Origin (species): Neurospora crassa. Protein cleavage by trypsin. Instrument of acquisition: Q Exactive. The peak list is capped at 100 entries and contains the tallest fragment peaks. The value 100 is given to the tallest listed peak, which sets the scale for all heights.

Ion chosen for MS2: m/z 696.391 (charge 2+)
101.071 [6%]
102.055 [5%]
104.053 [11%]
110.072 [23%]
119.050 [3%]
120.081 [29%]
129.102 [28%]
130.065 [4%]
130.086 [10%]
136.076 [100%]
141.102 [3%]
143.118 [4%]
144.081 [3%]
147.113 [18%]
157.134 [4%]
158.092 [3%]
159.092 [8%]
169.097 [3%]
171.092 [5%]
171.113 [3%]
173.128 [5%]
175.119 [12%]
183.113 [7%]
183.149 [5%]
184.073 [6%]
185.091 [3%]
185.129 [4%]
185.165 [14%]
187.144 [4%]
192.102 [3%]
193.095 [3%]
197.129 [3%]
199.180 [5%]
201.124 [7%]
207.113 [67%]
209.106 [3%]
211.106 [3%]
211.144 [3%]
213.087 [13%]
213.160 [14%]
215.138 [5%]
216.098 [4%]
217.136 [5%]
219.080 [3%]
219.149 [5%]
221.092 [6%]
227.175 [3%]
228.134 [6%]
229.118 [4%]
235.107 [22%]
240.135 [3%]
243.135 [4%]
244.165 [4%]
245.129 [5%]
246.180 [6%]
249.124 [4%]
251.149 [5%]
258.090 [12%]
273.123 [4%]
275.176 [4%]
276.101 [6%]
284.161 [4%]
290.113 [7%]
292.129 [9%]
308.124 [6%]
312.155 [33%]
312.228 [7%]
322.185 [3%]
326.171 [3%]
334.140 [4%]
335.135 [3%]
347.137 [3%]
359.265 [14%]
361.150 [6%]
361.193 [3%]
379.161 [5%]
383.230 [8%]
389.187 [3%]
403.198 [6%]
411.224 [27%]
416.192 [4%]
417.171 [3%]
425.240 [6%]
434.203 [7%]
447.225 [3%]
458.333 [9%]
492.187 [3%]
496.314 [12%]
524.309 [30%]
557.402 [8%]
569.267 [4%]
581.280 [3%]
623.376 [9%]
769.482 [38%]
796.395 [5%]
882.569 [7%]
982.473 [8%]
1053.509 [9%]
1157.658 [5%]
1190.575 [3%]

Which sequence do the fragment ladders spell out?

The 2+ precursor ion, m/z 696.391, has neutral mass 1390.767 Da.

The y ions, taken from the C-terminus, build up from water plus a proton (19.018):
y1 147.113: +128.095 = K
y2 246.180: +99.067 = V
y3 359.265: +113.085 = L/I
y4 458.333: +99.068 = V
y5 557.402: +99.069 = V
y7 769.482: +212.080 = a gap that may be D + P (this step gives no order)
y8 882.569: +113.087 = L/I
y 1157.658: +275.089 = a gap that may be M(+15.99) + Q (this step gives no order)
From the final y ion to the full peptide (MH+): 234.12 = a gap that may be A + Y, or F + S, or H + P (this step gives no order)

b-ion ladder, read starting at the N-terminus, from a single proton (1.007):
b2 235.107: +234.100 = a gap that may be A + Y, or F + S, or H + P (this step gives no order)
b3 292.129: +57.022 = G
b4 379.161: +87.032 = S

b 379.161 plus y 882.569 differs from the neutral mass plus two protons by 131.05 = M

Partial sequence: <gap 234.100>GSML<gap 212.080>VVLVK. Read L as L or I.

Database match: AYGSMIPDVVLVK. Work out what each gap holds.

The gap of 234.100 is AY, calculated 234.100.
The gap of 212.080 is PD, calculated 212.080.
The whole peptide comes to 1390.753 Da, against 1390.767 measured.

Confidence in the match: high, 90%
Identified fragments: Y immonium (136.08), a2 (207.11), y7 (769.48), int PDV (312.16), int PDVVL (524.31), y1-H2O (129.10), int PDVV (411.22), b2 (235.11), y1 (147.11), y3 (359.27), int GSM-H2O (258.09), M immonium (104.05), y1-NH3 (130.09), int PDVVLV (623.38), y4 (458.33), b3 (292.13), y5 (557.40), int YGS-H2O (290.11), int VVL (312.23), y8 (882.57), int GSM (276.10), int YGS (308.12), int IPDV (425.24), y2 (246.18), b4-H2O (361.15), y11 (1157.66), b4 (379.16), int GSMI (389.19), b5-H2O (492.19), int IPD (326.17)